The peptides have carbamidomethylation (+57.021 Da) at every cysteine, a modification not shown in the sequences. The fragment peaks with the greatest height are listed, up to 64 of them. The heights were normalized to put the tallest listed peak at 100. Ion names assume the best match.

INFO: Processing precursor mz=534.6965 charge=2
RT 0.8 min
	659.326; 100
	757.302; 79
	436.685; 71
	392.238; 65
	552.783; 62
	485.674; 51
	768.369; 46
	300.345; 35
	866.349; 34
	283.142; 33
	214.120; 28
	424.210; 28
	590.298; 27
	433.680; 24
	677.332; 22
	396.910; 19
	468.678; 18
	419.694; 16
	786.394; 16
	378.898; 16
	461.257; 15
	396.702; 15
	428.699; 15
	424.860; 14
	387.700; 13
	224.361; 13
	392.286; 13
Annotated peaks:
y3	392.238
b2	214.120
y4-H3PO4	461.257
y5-H3PO4	590.298
y6-H3PO4	757.302
y7-H2O++	468.678
b3-H3PO4	283.142
Top candidate: NVS[+79.9663]ES[+79.9663]PNR[+6.0201] (99%)
Mods: phosphorylation on S3, phosphorylation on S5 and a heavy SILAC label on R8
Theoretical neutral mass: 1067.3781 Da
Precursor mass error: +0.3 ppm
Source protein: Peptidyl-prolyl cis-trans isomerase G (PPIG, Q13427)
Protein positions: 411-418
Protein's organism: Homo sapiens
Observed mass: 1067.378 Da
Residues whose order the peaks leave open: N1-V2, S3-S5, P6-R8

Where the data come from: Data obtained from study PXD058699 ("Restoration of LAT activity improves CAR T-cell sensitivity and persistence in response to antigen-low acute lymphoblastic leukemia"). The sample originates from Homo sapiens. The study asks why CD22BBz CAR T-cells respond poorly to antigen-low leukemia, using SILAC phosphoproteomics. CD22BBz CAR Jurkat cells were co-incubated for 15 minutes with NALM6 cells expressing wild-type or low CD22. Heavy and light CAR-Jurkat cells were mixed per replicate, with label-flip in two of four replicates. Recorded for this sample: strain: Jurkat (CD22BBz CAR clone) co-incubated with NALM6; material: cells; time: 15 min co-incubation; extract: phosphopeptides (TiO2 and Fe-NTA enrichment); fraction: high pH fraction 11. Proteins were cut into peptides with trypsin. For these measurements the instrument was Q Exactive HF-X and fragmentation was done by HCD.